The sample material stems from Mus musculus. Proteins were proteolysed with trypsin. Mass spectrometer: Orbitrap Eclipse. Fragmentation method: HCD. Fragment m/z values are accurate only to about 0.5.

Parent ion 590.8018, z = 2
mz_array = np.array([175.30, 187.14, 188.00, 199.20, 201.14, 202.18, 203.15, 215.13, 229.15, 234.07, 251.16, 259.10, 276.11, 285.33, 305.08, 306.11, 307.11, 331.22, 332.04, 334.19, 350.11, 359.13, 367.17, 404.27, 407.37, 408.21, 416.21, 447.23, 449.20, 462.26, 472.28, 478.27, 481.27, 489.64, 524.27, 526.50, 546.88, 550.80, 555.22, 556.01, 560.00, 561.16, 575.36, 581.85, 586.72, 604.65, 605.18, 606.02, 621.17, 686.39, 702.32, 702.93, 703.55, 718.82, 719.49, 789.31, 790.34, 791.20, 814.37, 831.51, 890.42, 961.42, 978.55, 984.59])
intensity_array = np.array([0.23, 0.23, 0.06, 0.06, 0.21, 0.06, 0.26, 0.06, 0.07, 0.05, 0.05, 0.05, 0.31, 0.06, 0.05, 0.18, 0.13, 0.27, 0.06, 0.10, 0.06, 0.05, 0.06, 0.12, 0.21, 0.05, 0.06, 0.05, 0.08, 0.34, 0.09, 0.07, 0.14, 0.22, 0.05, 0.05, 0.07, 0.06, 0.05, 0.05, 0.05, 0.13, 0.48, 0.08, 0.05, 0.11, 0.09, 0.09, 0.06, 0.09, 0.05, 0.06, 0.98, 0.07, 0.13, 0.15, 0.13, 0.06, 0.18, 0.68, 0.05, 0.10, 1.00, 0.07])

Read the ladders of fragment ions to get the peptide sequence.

Precursor m/z 590.8018, charge 2+, neutral mass 1179.589 Da.

The y ions, taken from the C-terminus, build up from water plus a proton (19.018):
y1 175.30: +156.28 = R
y 331.22: +155.92 = possibly R, or G + V
y 462.26: +131.04 = M
y 575.36: +113.10 = L/I
y 703.55: +128.19 = K/Q
y 831.51: +127.96 = K/Q
y 978.55: +147.04 = F
From the end of the y ladder to the whole peptide (MH+): 202.05 = possibly A + M, or D + S, or T + T

The b series goes from the N-terminus, and its starting value is a proton (1.007):
b2 203.15: +202.14 = possibly A + M, or D + S, or T + T
b3 350.11: +146.96 = F
b4 478.27: +128.16 = K/Q
b6 719.49: +241.22 = possibly K/Q + L/I

Result: [gap 202.14]F(K/Q)(K/Q)LM[gap 155.92]R, incomplete where a mass is shown. L is written for L/I.

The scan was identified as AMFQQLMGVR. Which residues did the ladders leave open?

The gap of 202.14 is AM, calculated 202.078.
The gap of 155.92 is GV, calculated 156.090.
Total: 1179.589 Da calculated, 1179.589 Da from the precursor.

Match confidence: very high, 99%
What each peak is: y1 175.30, b2 203.15, y3 331.22, b3 350.11, y4 462.26, b4 478.27, y5 575.36, prec-H2O^2+ 581.85, y6-NH3 686.39, b6-NH3 702.32, y6 703.55, b6 719.49, y7 831.51, b8-NH3 890.42, y8 978.55